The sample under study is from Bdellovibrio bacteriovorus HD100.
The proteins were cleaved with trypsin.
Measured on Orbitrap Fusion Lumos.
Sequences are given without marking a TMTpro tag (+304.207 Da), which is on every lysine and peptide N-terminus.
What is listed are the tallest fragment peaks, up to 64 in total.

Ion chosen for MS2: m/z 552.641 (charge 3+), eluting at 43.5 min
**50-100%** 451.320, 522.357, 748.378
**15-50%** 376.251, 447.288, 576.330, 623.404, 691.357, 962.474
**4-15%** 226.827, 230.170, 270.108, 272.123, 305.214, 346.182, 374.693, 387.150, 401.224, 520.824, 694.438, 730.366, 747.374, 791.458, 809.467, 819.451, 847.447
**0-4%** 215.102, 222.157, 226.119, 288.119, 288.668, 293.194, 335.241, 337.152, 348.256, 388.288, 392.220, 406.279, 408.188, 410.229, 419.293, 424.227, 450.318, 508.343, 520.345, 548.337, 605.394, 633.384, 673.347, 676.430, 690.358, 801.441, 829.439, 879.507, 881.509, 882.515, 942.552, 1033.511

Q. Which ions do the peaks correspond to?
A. 451.32 [y1 +K], 522.36 [y2 +A], 623.40 [y3 +T], 694.44 [y4 +A], 809.47 [y5 +D], 376.25 [b1 +A], 447.29 [b2 +A], 576.33 [b3 +E], 691.36 [b4 +D], 748.38 [b5 +G], 847.45 [b6 +V], 962.47 [b7 +D], 1033.51 [b8 +A], 605.39 [y3-18], 676.43 [y4-18], 791.46 [y5-18], 673.35 [b4-18], 730.37 [b5-18], 829.44 [b6-18], 348.26 [a1], 419.29 [a2], 548.34 [a3], 819.45 [a6], 215.10 [int. VD], 270.11 [int. DAT-18], 272.12 [int. DGV], 288.12 [int. DAT], 387.15 [int. DGVD], 305.21 [intact tag]

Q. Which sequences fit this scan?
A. AAEDGVDATAK
Chance of being right: 0.99
Other contenders: none

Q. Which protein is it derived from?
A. Serine protease/subtilase (Bd1283, Q6MNH2), residues 426 to 436.

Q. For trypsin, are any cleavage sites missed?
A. No missed cleavages.

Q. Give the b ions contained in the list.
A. b1, b2, b3, b4, b5, b6, b7 and b8.

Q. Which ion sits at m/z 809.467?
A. m/z 809.467, ion y5, the last 5 residues (DATAK), charge 1+.